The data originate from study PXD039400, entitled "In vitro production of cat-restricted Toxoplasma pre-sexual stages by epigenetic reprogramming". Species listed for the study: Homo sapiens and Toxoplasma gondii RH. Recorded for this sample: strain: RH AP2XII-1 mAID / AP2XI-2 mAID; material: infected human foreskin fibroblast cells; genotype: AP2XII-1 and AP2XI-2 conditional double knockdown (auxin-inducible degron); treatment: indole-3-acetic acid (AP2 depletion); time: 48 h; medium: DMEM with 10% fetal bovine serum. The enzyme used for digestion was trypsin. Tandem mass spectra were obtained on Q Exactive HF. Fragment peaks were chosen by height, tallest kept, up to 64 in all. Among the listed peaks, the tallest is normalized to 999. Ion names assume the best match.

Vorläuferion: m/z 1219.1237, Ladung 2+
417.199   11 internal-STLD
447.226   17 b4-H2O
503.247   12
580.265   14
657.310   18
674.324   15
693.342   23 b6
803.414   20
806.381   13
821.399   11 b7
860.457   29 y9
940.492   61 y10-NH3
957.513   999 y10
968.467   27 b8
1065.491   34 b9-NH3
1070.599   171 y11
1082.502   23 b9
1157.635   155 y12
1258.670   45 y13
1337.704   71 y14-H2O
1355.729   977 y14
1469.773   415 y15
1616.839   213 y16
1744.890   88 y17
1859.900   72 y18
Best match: IYSTLDQFNPTSLPGGSALNSVR - 90%
Modified residues: none | Molecular formula: C107H169N29O36 | Monoisotopic mass: 2436.2285 Da | Mass error: +1.8 ppm | Explained intensity: 97% | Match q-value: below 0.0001 | Observed mass: 2436.233 Da